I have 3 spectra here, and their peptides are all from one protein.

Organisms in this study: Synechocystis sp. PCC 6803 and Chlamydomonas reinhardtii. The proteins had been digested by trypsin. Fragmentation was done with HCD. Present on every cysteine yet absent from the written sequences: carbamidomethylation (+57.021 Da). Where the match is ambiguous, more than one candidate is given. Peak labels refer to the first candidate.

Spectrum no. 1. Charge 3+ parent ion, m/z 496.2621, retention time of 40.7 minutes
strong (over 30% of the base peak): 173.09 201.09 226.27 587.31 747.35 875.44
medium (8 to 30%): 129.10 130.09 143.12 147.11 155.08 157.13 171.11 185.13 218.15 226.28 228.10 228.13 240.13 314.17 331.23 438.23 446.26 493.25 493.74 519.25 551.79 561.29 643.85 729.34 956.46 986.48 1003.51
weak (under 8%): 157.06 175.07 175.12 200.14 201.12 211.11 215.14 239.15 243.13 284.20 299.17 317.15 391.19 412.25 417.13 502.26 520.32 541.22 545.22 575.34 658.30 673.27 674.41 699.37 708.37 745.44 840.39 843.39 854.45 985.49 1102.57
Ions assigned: y1 +K (147.11); y2 +A (218.15); y3 +L (331.23); y4 +D (446.26); y5 +D (561.29); y7 +GE (747.35); y8 +K (875.44); y8 2+ (438.23); y9 +Q (1003.51); y9 2+ (502.26); y10 +V (1102.57); y10 2+ (551.79); y11 2+ +A (587.31); y12 2+ +L (643.85); y13 2+ +E (708.37); b2 +AE (201.09); b3 +L (314.17); y1-H2O (129.10); y1-NH3 (130.09); y2-H2O (200.14); y2-NH3 (201.12); y7-H2O (729.34); y9-H2O (985.49); y9-NH3 (986.48); y9-H2O 2+ (493.25); y9-NH3 2+ (493.74); y13-H2O 2+ (699.37); a2 (173.09); internal-AV-CO (143.12); internal-LA-CO (157.13); internal-AV (171.11); internal-LA (185.13); internal-EL-CO (215.14); internal-VQ (228.13); internal-EL (243.13); internal-LAV (284.20); internal-AVQ (299.17); internal-LAVQ (412.25); internal-GEDD (417.13)
Peptide call: AELAVQKGEDDLAK
Estimated probability: 99%

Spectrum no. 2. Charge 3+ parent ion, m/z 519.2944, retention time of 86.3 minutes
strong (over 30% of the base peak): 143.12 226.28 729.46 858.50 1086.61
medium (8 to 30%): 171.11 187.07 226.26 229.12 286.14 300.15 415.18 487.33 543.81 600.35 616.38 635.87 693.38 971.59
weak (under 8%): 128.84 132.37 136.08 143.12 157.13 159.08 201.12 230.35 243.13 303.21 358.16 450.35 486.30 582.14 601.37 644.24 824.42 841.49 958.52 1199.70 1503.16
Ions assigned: y2 +RK (303.21); y4 +AL (487.33); y5 +E (616.38); y6 +L (729.46); y7 +E (858.50); y8 +L (971.59); y8 2+ (486.30); y9 +D (1086.61); y9 2+ (543.81); y10 +L (1199.70); y10 2+ (600.35); y11 2+ +A (635.87); y12 2+ +D (693.38); b2 +AV (171.11); b3 +D (286.14); a2 (143.12); internal-DA-CO (159.08); internal-DA (187.07); internal-LD-CO (201.12); internal-LD (229.12); internal-LE (243.13); internal-DAL (300.15); internal-DLE (358.16); internal-DALD (415.18)
Peptide call: AVDALDLELEALRK
Estimated probability: 99%

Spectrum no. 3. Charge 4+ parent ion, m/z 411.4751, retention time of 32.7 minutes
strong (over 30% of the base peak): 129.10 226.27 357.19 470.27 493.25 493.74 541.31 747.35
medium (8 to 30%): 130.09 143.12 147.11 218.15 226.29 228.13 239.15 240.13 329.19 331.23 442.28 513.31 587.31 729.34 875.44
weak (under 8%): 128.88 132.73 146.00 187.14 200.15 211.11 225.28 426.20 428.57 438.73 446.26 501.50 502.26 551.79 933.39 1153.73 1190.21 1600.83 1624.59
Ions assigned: y1 +K (147.11); y2 +A (218.15); y3 +L (331.23); y4 +D (446.26); y7 +GED (747.35); y8 +K (875.44); y9 2+ +Q (502.26); y10 2+ +V (551.79); y11 2+ +A (587.31); b3 +RAE (357.19); b4 +L (470.27); b5 +A (541.31); y1-H2O (129.10); y1-NH3 (130.09); y7-H2O (729.34); y9-H2O 2+ (493.25); y9-NH3 2+ (493.74); a2 (200.15); a3 (329.19); a4 (442.28); a5 (513.31); internal-VQ (228.13)
Peptide call: RAELAVQKGEDDLAK
Estimated probability: 99%

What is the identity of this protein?
Chloroplast vesicle-inducing protein in plastids 1 (CHLRE_13g583550v5, Q66YD0, Chlamydomonas reinhardtii).

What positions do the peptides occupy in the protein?
RAELAVQKGEDDLAK (111-125), AELAVQKGEDDLAK (112-125), AVDALDLELEALRK (270-283).

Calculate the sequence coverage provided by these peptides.
The sequence coverage is 29 of 288 residues, equal to 10%.